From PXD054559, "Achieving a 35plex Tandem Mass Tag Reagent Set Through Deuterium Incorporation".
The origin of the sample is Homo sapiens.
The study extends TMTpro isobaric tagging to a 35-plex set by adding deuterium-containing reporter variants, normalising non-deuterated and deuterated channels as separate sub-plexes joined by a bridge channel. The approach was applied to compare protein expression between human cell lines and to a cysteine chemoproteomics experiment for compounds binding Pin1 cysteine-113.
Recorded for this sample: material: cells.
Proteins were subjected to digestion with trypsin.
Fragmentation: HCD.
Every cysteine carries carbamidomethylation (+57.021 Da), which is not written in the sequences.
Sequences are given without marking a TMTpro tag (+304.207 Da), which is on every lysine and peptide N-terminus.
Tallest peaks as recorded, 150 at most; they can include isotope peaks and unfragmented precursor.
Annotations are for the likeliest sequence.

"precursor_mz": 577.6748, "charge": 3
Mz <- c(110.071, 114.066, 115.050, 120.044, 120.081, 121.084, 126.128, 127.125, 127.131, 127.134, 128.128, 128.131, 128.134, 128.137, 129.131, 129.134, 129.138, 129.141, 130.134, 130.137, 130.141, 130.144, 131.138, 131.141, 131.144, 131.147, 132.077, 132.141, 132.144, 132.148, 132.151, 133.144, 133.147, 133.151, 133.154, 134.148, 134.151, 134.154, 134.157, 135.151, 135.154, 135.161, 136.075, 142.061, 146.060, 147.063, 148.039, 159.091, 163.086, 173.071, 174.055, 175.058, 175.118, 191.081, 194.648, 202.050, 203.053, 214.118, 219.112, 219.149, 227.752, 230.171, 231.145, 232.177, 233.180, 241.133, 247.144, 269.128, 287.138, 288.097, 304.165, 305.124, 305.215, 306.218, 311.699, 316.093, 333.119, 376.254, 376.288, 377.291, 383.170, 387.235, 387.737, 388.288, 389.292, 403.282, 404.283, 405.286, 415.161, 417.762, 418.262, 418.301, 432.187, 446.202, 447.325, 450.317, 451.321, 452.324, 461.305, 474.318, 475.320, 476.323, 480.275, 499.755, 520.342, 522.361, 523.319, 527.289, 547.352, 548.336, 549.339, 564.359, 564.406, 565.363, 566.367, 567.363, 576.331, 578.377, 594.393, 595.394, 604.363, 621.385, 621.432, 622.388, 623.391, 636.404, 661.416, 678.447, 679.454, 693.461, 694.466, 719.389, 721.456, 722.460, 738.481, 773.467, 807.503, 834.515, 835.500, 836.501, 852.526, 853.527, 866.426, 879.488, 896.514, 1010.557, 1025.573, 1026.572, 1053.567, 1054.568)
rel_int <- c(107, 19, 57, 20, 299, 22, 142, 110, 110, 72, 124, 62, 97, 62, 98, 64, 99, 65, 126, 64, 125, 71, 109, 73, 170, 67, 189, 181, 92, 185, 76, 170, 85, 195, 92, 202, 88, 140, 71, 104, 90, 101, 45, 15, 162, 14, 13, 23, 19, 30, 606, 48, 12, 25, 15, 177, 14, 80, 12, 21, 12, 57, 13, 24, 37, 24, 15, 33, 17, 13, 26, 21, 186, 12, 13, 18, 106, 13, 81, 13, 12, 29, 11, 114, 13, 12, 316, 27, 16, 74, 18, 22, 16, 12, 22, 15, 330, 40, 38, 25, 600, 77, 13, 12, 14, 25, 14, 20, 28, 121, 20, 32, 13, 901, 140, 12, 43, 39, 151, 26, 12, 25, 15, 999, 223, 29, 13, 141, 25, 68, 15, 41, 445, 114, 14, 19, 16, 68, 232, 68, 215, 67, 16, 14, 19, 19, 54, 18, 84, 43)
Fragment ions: y1 +K 451.321, y2 +N 565.363, y3 +I 678.447, y4 +W(diox) 896.514, y5 +N 1010.557, b1 +V 404.283, b2 +A 475.320, b3 +F 622.388, b4 +V 721.456, b5 +N 835.500, b6 +W(diox) 1053.567, y2-H2O 547.352, y2-NH3 548.336, y3-NH3 661.416, y4-NH3 879.488, a1 376.288, a2 447.325, a3 594.393, a4 693.461, a5 807.503, a6 1025.573, int. VN 214.118, int. AF 219.112, int. FV-CO 219.149, int. FV 247.144, int. NW(diox)-CO 305.124, int. NW(diox) 333.119, int. VNW(diox) 432.187, int. NW(diox)I 446.202, imm(F) 120.081, imm(W) 159.091, whole tag 305.215, reporter 126.128, reporter 127.125, reporter 127.131, reporter 127.134, reporter 128.128, reporter 128.131, reporter 128.134, reporter 128.137, reporter 129.131, reporter 129.134, reporter 129.138, reporter 129.141, reporter 130.134, reporter 130.137, reporter 130.141, reporter 130.144, reporter 131.138, reporter 131.141, reporter 131.144, reporter 131.147, reporter 132.141, reporter 132.144, reporter 132.148, reporter 132.151, reporter 133.144, reporter 133.147, reporter 133.151, reporter 133.154, reporter 134.148, reporter 134.151, reporter 134.154, reporter 134.157, reporter 135.151, reporter 135.154, reporter 135.161, imm(F) M+1 121.084, whole tag M+1 306.218, a1 M+1 377.291, b1 M+1 405.286, y1 M+1 452.324, b2 M+1 476.323, y2-NH3 M+1 549.339, y2 M+1 566.367, a3 M+1 595.394, b3 M+1 623.391, y3 M+1 679.454, a4 M+1 694.466, b4 M+1 722.460, b5 M+1 836.501, a6 M+1 1026.572, b6 M+1 1054.568
Peptide call: VAFVNW(diox)INK
P(correct): 90%
PTMs: dioxidation on W6 | Molecular formula: C69[13C]14H129N15[15N]4O20 | Theoretical neutral mass: 1730.0012 Da | Error: +0.8 ppm | Matched intensity: 77% | Cleavages seen: 8 of 8 | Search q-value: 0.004 | Source protein: Plastin-1 (PLS1, Q14651) | Order taken from the database: none